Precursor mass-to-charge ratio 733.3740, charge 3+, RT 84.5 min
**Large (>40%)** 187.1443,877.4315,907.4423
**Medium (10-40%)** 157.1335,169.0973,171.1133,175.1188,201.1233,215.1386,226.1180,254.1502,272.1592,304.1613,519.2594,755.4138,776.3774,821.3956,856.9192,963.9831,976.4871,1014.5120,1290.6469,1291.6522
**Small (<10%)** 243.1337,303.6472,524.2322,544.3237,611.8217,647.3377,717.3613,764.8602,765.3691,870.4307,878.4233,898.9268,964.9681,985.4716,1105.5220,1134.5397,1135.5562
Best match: GLTITAITDGKEVTETLEER with a sodium ion in place of a proton (+21.982 Da) (unlocalised) (confidence 0.90)
Protein match: DNA-directed RNA polymerase subunit beta' (rpoC, Q8DS47)
Residues: 824-843
Taxon: Streptococcus mutans
Interpreted peaks: b2 at 171.1133 | y1 at 175.1188 | internal-LT-CO at 187.1443 | internal-VT at 201.1233 | internal-LT at 215.1386 | internal-LE at 243.1337 | b3-H2O at 254.1502 | b3 at 272.1592 | y2 at 304.1613 | b12^2 at 611.8217 | y5 at 647.3377 | y13^2 at 764.8602 | y6 at 776.3774 | y14^2 at 821.3956 | y15^2 at 856.9192 | y7 at 877.4315 | y16-NH3^2 at 898.9268 | y16^2 at 907.4423 | y17^2 at 963.9831 | y8 at 976.4871 | y18^2 at 1014.5120 | y9 at 1105.5220 | y11 at 1290.6469 | y11 isotope at 1291.6522

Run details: The specimen is from Streptococcus mutans serotype C. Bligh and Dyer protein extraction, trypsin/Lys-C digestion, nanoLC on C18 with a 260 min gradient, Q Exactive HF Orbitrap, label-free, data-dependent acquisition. Recorded for this sample: material: cytoplasmic membrane; medium: Terleckyj defined medium; genotype: srtA deletion. Digestion protease: trypsin. Spectra were acquired on Q Exactive HF.